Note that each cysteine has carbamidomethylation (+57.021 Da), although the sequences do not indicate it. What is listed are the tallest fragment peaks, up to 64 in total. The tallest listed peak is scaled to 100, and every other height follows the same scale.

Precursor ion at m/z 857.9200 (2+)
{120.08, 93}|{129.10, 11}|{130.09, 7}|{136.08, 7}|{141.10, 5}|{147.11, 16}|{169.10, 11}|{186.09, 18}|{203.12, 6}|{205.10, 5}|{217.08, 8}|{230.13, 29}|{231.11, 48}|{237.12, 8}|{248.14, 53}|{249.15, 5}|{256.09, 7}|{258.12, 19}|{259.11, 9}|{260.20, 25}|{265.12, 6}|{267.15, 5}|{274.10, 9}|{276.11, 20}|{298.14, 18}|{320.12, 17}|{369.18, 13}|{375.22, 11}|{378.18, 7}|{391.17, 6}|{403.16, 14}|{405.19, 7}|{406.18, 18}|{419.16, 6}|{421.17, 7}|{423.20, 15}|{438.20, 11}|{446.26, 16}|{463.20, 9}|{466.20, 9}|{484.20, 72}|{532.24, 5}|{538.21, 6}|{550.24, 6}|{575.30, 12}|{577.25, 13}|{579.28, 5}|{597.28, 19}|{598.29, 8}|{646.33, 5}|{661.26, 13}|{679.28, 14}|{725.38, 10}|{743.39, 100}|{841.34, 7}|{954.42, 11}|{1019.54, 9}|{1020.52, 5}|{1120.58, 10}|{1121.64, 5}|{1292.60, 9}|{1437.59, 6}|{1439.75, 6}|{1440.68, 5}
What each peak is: y1 +K (147.11) | y2 +I (260.20) | y3 +D (375.22) | y4 +A (446.26) | y5 +E (575.30) | y7 +PA (743.39) | y9 +YL (1019.54) | y10 +T (1120.58) | b3 +QFF (423.20) | y1-H2O (129.10) | y1-NH3 (130.09) | y7-H2O (725.38) | b2-H2O (258.12) | b2-NH3 (259.11) | b3-H2O (405.19) | b3-NH3 (406.18) | b4-NH3 (463.20) | b5-H2O (577.25) | b6-NH3 (679.28) | b7-H2O (841.34) | b8-H2O (954.42) | a2 (248.14) | int. PA-CO (141.10) | int. PA (169.10) | int. FG (205.10) | int. DT (217.08) | int. TY-CO (237.12) | int. GDT-H2O (256.09) | int. TY (265.12) | int. GDT (274.10) | int. PAE (298.14) | int. FGD (320.12) | int. PAEA (369.18) | int. PAEAD (484.20) | immonium F (120.08) | immonium Y (136.08)
What it could be:
#1 QFFGDTYLPAEADIK, confident, 99%
Mods: none
Formula: C80H115N17O25
Share of listed intensity explained: 70%
Bonds covered: 9 of 14
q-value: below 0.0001
Protein match: ABC transporter, substrate-binding protein (SP_0148, A0A0H2UN58)
Position in protein: 262-276
Order not shown by the fragments: Q1-F3, G4-D5, Y7-L8, P9-A10

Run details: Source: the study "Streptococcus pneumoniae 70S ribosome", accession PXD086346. The sample was taken from Streptococcus pneumoniae TIGR4. Experimental condition: strain: TIGR4; material: purified 70S ribosome; genotype: wild type; extract: in-gel trypsin digest, three gel slices. Cleavage enzyme: trypsin. Instrument: Q Exactive HF.